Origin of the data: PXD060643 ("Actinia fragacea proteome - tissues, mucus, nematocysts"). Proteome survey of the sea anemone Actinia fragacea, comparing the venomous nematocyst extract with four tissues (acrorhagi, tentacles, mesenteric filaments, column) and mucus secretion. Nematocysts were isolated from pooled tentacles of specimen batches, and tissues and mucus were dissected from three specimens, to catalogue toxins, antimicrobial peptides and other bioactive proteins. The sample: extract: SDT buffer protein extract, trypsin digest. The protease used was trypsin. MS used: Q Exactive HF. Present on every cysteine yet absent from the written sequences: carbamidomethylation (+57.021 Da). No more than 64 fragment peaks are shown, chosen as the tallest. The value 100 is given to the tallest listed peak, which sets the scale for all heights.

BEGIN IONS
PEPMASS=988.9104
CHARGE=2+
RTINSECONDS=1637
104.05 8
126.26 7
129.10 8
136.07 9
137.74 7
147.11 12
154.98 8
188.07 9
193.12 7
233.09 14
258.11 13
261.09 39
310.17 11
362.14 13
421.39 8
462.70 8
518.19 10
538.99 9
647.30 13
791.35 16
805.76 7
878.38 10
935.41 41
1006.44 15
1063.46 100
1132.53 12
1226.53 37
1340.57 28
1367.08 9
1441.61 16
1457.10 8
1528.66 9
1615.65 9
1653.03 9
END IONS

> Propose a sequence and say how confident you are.
METSSTNYGAGSGSSSYYK (prob. 0.99)

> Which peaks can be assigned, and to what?
104.05 → M immonium
129.10 → y1-H2O
136.07 → Y immonium
147.11 → y1
233.09 → a2
261.09 → b2
310.17 → y2
362.14 → b3
518.19 → b5-H2O
647.30 → y5
791.35 → y7
878.38 → y8
935.41 → y9
1006.44 → y10
1063.46 → y11
1226.53 → y12
1340.57 → y13
1441.61 → y14
1528.66 → y15

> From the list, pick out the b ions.
b2 and b3.

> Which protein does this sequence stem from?
Major antigen-like (LOC116302485, A0A6P8ILG1, Actinia tenebrosa), residues 15 to 33.